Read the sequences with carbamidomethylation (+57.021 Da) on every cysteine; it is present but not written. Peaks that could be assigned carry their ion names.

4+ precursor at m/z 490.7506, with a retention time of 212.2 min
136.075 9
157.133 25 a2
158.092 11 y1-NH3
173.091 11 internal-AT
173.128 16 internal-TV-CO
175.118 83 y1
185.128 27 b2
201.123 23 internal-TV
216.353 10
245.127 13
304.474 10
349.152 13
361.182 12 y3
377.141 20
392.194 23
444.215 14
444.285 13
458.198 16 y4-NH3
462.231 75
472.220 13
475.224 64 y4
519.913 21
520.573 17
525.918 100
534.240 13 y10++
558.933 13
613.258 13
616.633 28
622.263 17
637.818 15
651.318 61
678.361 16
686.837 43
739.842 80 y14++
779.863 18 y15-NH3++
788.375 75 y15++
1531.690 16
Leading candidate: IATVPPSLNGALEALNADR and a calcium ion in place of two protons (+37.947 Da), position not fixed by the fragments
P(correct): 0.40
Alternative assignments: -

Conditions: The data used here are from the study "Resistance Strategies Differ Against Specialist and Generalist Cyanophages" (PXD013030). Protease: trypsin. The instrument in this experiment was Q Exactive; ions were fragmented by HCD.